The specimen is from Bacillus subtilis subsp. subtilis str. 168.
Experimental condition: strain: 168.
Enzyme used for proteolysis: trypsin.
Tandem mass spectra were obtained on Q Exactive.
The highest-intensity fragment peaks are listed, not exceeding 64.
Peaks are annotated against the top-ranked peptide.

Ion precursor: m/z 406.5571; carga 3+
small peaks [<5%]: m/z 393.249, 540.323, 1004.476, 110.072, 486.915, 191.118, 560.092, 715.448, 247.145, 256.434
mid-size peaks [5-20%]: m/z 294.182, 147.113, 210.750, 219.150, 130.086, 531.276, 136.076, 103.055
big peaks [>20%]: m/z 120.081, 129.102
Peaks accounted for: 120.081: imm F, 129.102: y1-H2O, 294.182: y2, 147.113: y1, 219.150: FV-CO internal, 130.086: y1-NH3, 531.276: b5, 393.249: y3, 540.323: y4, 247.145: FV internal
Top hit: KLSSDFFVFK - secure
Formula: C60H88N12O15
Calculated mass: 1216.6492 Da
Precursor error: +0.2 ppm
Matched intensity: 84%
Bond coverage: 5 of 9
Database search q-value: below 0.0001
Species: Bacillus subtilis
Measured neutral mass: 1216.649 Da